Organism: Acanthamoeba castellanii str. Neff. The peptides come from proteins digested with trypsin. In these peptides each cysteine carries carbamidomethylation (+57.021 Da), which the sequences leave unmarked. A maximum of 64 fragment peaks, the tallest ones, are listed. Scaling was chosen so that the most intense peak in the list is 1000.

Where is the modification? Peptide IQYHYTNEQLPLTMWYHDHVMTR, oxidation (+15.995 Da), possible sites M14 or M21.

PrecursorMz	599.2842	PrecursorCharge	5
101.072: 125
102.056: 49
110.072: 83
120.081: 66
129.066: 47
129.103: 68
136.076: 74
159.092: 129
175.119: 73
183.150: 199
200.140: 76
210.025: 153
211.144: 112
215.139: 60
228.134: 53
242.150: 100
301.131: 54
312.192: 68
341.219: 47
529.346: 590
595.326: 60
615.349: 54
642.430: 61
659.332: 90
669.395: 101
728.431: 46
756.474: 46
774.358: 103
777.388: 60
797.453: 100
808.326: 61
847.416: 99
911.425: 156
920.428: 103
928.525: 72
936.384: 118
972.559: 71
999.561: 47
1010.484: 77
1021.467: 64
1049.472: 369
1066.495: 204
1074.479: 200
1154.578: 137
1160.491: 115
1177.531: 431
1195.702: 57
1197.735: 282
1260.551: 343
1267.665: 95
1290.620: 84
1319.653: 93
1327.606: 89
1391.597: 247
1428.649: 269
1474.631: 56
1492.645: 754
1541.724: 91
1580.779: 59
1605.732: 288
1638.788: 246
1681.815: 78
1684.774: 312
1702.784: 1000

The modification is placed on M21, which gives IQYHYTNEQLPLTMWYHDHVM(ox)TR. Ion evidence (y7 at 911.425, y8 at 1074.479 and y9 at 1260.551) fits M21, not M14.

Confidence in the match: 99%
Explained peaks: 101.07 = Q immonium | 102.06 = E immonium | 110.07 = H immonium | 136.08 = Y immonium | 159.09 = W immonium | 175.12 = y1 | 183.15 = int. LP-CO | 211.14 = int. LP | 215.14 = int. LT | 242.15 = b2 | 301.13 = int. YH | 312.19 = int. PLT | 659.33 = y5 | 774.36 = y6 | 847.42 = y7-CH4SO | 911.43 = y7 | 920.43 = b7 | 1010.48 = y8-CH4SO | 1049.47 = b8 | 1074.48 = y8 | 1177.53 = b9 | 1260.55 = y9 | 1290.62 = b10 | 1327.61 = y10-CH4SO | 1391.60 = y10 | 1428.65 = y11-CH4SO | 1474.63 = y11-H2O | 1492.65 = y11 | 1605.73 = y12 | 1638.79 = y13-CH4SO | 1684.77 = y13-H2O | 1702.78 = y13